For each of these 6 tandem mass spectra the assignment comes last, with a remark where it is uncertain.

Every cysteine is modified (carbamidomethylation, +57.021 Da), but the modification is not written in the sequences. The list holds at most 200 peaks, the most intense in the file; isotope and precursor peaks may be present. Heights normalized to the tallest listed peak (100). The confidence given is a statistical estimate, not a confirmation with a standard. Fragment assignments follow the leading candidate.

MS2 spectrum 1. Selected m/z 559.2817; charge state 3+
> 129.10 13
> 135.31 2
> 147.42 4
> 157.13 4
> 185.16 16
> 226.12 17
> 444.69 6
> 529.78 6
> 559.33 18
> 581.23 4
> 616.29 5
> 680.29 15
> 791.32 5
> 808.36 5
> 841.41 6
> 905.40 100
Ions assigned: y8 = 905.40; y1-H2O = 129.10
Sequences that fit:
1) KM(ox)RELPELSNGEEK [possible, 45%]
2) anything else [possible, 55%]
Measured neutral mass: 1674.823 Da

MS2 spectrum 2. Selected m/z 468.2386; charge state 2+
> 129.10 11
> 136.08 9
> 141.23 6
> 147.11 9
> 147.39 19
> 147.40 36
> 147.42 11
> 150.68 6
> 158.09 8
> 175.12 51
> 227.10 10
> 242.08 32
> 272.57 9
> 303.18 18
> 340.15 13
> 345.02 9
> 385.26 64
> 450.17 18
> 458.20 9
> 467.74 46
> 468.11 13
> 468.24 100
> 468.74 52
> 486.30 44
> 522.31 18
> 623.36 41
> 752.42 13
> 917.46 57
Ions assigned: -
Sequences that fit: none found
Measured neutral mass: 934.463 Da

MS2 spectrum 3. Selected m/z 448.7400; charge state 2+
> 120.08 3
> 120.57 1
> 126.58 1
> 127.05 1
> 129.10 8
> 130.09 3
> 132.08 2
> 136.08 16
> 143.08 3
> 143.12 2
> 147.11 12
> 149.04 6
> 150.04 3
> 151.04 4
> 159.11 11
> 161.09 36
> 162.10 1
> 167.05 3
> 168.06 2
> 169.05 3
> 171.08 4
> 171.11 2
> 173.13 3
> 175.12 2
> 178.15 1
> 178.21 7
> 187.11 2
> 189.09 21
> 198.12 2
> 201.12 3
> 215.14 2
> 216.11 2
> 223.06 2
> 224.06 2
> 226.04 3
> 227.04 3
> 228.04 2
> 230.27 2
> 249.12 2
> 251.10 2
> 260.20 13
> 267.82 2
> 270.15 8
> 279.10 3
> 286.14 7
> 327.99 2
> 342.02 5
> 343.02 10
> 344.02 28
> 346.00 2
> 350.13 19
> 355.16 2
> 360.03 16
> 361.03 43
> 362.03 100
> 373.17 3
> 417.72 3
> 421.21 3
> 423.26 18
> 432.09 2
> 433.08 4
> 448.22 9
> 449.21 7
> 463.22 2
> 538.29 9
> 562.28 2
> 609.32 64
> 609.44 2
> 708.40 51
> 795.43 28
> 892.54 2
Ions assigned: y1 = 147.11; y2 = 260.20; y3 = 423.26; y4 = 538.29; y5 = 609.32; y6 = 708.40; y7 = 795.43; b2 = 189.09; y1-H2O = 129.10; y1-NH3 = 130.09; b2-H2O = 171.08; b3-H2O = 270.15; a2 = 161.09; int. VA-CO = 143.12; int. SV-CO = 159.11; int. VA = 171.11; int. SV = 187.11; int. DY-CO = 251.10; int. DY = 279.10; int. VAD = 286.14; int. ADY = 350.13; int. SVAD = 373.17; int. ADYL = 463.22; Y immonium = 136.08; a2 isotope = 162.10
Sequences that fit:
1) TSVADYLK [confident, 99%]
Matched intensity: 52%
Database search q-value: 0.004
Measured neutral mass: 895.465 Da
Residues whose order the peaks leave open: none

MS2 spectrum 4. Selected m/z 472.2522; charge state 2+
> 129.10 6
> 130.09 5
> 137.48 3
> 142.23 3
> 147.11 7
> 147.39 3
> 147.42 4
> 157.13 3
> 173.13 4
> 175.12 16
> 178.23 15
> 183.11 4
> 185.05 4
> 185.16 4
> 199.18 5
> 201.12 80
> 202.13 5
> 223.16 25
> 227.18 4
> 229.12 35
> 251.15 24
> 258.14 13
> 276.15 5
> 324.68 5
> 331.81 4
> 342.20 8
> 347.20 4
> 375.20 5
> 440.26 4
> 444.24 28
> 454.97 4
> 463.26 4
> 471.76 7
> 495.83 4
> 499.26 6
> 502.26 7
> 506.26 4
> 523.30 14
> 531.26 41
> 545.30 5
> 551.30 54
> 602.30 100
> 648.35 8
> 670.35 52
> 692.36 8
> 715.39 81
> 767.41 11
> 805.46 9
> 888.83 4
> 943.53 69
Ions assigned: y1 = 175.12; y4 = 531.26; y5 = 602.30; y6 = 715.39; b2 = 229.12; b3 = 342.20; a2 = 201.12; int. LL-CO = 199.18; int. LL = 227.18; a2 isotope = 202.13
Sequences that fit:
1) DLLANNQR [possible, 55%]
2) anything else [possible, 45%]
Measured neutral mass: 942.490 Da

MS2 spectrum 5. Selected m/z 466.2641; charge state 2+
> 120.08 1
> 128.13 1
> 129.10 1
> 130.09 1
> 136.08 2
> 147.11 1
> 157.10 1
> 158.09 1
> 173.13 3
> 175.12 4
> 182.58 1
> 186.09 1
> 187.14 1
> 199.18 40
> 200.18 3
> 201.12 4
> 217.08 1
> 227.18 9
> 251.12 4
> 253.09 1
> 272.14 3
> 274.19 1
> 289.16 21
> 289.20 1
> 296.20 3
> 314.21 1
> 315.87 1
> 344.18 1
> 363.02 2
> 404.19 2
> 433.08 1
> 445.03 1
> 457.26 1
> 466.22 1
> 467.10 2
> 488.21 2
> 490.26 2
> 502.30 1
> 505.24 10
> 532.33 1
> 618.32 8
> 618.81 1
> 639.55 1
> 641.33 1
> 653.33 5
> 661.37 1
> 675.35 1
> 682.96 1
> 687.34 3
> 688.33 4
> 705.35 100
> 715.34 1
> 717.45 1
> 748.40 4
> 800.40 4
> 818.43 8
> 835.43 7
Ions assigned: y1 = 175.12; y2 = 289.16; y3 = 404.19; y4 = 505.24; y5 = 618.32; y6 = 705.35; y7 = 818.43; b2 = 227.18; b3 = 314.21; y1-NH3 = 158.09; y2-NH3 = 272.14; y4-NH3 = 488.21; y6-H2O = 687.34; y6-NH3 = 688.33; y6-H2O++ = 344.18; b3-H2O = 296.20; a2 = 199.18; precursor-H2O++ = 457.26; int. IS-CO = 173.13; int. IS = 201.12; int. TD = 217.08; a2 isotope = 200.18
Sequences that fit:
1) LISLTDNR [confident, 99%]
Matched intensity: 83%
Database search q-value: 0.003
Measured neutral mass: 930.514 Da
Residues whose order the peaks leave open: none

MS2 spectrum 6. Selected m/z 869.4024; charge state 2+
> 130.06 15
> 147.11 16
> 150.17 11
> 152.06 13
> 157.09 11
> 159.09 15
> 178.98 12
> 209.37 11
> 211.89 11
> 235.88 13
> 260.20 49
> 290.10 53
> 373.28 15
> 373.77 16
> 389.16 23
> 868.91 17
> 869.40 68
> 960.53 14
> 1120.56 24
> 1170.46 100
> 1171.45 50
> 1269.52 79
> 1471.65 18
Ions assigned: -
Sequences that fit: no peptide assigned
Measured neutral mass: 1736.790 Da

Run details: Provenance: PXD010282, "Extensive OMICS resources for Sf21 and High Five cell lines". Species listed for the study: Spodoptera frugiperda and Trichoplusia ni. Proteogenomic resource study building genome assemblies and gene predictions for the insect cell lines Sf21 (Spodoptera frugiperda) and High Five (Trichoplusia ni). Deep proteomes of each cell line were acquired to validate predicted genes; there is no experimental treatment. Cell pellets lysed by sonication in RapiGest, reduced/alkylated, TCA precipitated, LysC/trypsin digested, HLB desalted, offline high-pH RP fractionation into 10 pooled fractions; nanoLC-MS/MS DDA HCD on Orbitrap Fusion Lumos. enzyme=trypsin. Processing: isotope clusters collapsed and converted to charge 1; other peaks left as measured.